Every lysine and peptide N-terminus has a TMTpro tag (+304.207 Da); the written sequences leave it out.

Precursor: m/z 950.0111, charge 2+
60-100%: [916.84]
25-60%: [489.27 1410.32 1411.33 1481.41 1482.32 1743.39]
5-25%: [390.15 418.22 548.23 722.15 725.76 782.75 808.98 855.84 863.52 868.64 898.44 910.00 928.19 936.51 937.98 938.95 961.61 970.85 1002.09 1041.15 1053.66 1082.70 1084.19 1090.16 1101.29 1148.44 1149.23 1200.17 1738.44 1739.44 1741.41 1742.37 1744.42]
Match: IAPIFDESPYLSSR
Probability: 0.99
Lower-ranked matches: nothing close
Modifications: only the fixed ones
Elemental formula: C81[13C]7H136N18[15N]2O26
Bond coverage: 6 of 13
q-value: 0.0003
Source protein: Gp2.11 (2.11, B6V2Z1)
Residues: 107-120
Organism: Bacillus phage
Stretches of unproven order: P3-I4, F5-D6, P9-R14
Assigned peaks:
y6	722.15
y7	808.98
y8	937.98
y10	1200.17
y12	1410.32
y13	1481.41
b1	418.22
b2	489.27
b7	1090.16
a1	390.15
y8 M+1	938.95
y12 M+1	1411.33
y13 M+1	1482.32

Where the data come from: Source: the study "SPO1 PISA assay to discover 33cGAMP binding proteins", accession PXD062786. Species of origin: Bacillus phage SPO1. Experimental condition: material: phage-infected cell lysate; extract: soluble protein after heat treatment (PISA); multiplexed conditions: buffer control, 3′3′-cGAMP 200 µM, 3′3′-cGG 200 µM; heat gradient 48–58 °C. Digest: trypsin. Instrument: Orbitrap Eclipse; fragmentation: CID. Low-resolution MS/MS; allow 0.5 m/z on fragment masses.